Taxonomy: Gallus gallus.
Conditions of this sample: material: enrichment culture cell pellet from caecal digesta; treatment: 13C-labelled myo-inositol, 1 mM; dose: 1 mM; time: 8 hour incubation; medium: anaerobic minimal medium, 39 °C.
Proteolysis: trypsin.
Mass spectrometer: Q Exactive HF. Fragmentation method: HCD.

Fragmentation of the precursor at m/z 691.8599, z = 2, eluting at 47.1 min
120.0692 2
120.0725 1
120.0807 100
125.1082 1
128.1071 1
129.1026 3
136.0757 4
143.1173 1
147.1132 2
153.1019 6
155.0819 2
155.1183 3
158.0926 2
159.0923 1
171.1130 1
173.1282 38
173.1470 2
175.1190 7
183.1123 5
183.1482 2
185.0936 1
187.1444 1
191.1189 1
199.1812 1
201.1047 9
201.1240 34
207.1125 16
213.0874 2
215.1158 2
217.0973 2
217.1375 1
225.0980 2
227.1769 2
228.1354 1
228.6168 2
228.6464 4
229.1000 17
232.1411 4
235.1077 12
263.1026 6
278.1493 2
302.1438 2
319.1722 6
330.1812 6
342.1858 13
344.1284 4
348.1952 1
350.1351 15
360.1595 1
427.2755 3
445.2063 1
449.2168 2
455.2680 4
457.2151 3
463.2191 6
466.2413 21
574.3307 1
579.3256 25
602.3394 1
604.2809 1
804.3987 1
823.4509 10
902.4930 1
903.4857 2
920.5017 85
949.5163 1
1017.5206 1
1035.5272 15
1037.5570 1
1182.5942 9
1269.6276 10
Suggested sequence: ISFDPMLIFSGR
Assignment confidence: high
PTMs: none; Molecular formula: C64H99N15O17S; Monoisotopic mass: 1381.7064 Da; Error: -0.8 ppm; Cleavages seen: 10 of 11; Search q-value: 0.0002
Labelled peaks: imm(F) (120.0807), y8 (920.5017), a2 (173.1282), b2 (201.1240), y5 (579.3256), y4 (466.2413), int(PM) (229.1000), int(SF-28) (207.1125), int(SFD) (350.1351), y9 (1035.5272), int(PML) (342.1858), int(SF) (235.1077), y7 (823.4509), y11 (1269.6276), y10 (1182.5942), int(PM-28) (201.1047), y1 (175.1190), b3-18 (330.1812), int(FD) (263.1026), y3 (319.1722), b4 (463.2191), b2-18 (183.1123), int(DPM) (344.1284), y2 (232.1411), int(PMLI) (455.2680), int(DPML) (457.2151), y8-17 (903.4857), y3-17 (302.1438), y1-17 (158.0926), int(SF-18) (217.0973), int(LI) (227.1769), y4-17 (449.2168), int(DP) (213.0874), y2-17 (215.1158), y8-18 (902.4930), int(LI-28) (199.1812), b3 (348.1952), int(PMLIF) (602.3394), b7 (804.3987), int(DP-28) (185.0936), y9-18 (1017.5206), b4-18 (445.2063)